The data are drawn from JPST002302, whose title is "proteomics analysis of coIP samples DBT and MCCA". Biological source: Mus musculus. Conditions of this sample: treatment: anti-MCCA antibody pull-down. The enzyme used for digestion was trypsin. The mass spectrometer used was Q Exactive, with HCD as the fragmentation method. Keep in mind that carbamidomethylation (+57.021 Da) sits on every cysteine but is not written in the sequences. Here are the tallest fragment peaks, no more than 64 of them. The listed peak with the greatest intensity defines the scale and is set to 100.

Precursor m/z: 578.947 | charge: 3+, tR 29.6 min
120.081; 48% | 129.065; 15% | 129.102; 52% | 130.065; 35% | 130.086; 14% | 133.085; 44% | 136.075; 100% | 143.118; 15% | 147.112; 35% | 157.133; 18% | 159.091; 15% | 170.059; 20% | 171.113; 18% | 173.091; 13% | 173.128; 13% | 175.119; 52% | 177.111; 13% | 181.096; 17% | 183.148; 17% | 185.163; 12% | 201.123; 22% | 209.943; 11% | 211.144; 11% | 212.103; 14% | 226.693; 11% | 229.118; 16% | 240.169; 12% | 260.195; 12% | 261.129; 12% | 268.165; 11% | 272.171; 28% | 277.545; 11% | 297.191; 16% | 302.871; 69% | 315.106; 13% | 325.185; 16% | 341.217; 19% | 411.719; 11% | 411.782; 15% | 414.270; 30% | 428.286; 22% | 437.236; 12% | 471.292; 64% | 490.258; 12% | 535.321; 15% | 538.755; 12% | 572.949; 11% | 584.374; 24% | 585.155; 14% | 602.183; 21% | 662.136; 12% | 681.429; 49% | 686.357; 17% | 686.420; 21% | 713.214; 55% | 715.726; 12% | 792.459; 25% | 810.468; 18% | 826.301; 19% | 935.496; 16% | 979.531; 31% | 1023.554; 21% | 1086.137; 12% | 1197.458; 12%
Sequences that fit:
1) M(ox)GLVDQLVEPLGPGIK with an iron(III) ion in place of three protons (+52.911 Da) (unlocalised) 90%
Measured neutral mass: 1733.819 Da
Assigned peaks: {"147.112": "y1", "260.195": "y2", "414.270": "y4", "471.292": "y5", "584.374": "y6", "681.429": "y7", "341.217": "y7++", "810.468": "y8", "585.155": "b5", "713.214": "b6", "826.301": "b7", "129.102": "y1-H2O", "130.086": "y1-NH3", "792.459": "y8-H2O", "572.949": "p-H2O+++", "212.103": "int. GPG", "268.165": "int. PLG", "325.185": "int. LGPG", "535.321": "int. PLGPGI"}